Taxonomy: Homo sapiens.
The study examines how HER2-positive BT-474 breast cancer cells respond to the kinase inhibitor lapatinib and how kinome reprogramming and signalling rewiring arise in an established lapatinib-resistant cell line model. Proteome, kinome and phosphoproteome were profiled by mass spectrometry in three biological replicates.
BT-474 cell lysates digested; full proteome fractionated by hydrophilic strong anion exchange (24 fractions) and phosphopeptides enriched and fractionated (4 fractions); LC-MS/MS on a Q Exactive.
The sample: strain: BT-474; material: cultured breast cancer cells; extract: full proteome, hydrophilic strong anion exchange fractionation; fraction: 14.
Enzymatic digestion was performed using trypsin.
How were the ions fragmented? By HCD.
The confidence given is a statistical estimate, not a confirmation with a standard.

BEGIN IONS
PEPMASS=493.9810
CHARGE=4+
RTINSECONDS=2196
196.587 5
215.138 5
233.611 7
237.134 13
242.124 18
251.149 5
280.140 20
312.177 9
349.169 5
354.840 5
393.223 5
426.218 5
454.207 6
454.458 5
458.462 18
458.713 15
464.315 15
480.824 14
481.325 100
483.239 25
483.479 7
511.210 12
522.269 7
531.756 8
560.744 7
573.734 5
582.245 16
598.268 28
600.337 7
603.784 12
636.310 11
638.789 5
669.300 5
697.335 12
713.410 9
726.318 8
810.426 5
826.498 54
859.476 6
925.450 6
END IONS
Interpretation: [+43.0058]-VHLENMGSHDIVDGNHR (prob. 99%)
Modified residues: carbamylation on the N-terminus; Error: -1.0 ppm; Explained intensity: 50%; Bonds covered: 14 of 16; Neutral mass: 1971.895 Da
Fragment matches: 598.268 (y5) | 483.239 (y4) | 280.140 (b2) | 242.124 (y4 2+) | 458.462 (y16 4+) | 582.245 (b10 2+) | 458.713 (y16 4+ M+1) | 697.335 (y6) | 603.784 (y11 2+) | 636.310 (b5) | 312.177 (y2) | 726.318 (y13 2+) | 531.756 (y9 2+) | 233.611 (y4-NH3 2+) | 522.269 (b4) | 925.450 (y8) | 669.300 (y12 2+) | 393.223 (b3) | 426.218 (y3) | 638.789 (b11 2+) | 349.169 (y6 2+) | 354.840 (y9 3+) | 251.149 (int HL) | 573.734 (b10-NH3 2+) | 810.426 (y7)